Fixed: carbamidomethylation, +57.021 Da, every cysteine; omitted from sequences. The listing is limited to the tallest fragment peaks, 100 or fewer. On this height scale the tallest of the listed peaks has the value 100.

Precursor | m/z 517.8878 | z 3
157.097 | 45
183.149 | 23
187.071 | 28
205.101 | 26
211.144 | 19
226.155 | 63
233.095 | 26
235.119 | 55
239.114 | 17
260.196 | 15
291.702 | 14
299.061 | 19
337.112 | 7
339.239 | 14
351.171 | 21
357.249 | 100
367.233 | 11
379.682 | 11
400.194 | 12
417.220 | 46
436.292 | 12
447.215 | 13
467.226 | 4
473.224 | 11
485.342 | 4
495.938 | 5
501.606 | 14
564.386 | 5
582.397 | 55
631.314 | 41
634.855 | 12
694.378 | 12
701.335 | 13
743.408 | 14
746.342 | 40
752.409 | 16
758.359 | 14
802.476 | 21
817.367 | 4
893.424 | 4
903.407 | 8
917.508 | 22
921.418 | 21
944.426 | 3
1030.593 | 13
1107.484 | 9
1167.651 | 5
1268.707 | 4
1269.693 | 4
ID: TMMEQNADDVQNR, 90%
Modified residues: none
Calculated monoisotopic mass: 1550.6453 Da
Observed mass: 1550.642 Da
Stretches of unproven order: T1-M2, M3-A7, D9-V10, Q11-R13
Identified fragments:
  205.10 a2
  233.10 b2
  400.19 y3-NH3
  417.22 y3
  631.31 y5
  746.34 y6

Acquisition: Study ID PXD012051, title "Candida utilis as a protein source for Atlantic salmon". The analysed material came from Salmo salar. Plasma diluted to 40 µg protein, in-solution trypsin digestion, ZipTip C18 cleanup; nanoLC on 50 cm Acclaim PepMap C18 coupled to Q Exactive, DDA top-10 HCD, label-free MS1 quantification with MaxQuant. Proteolytic enzyme: trypsin. Tandem mass spectra were obtained on Q Exactive.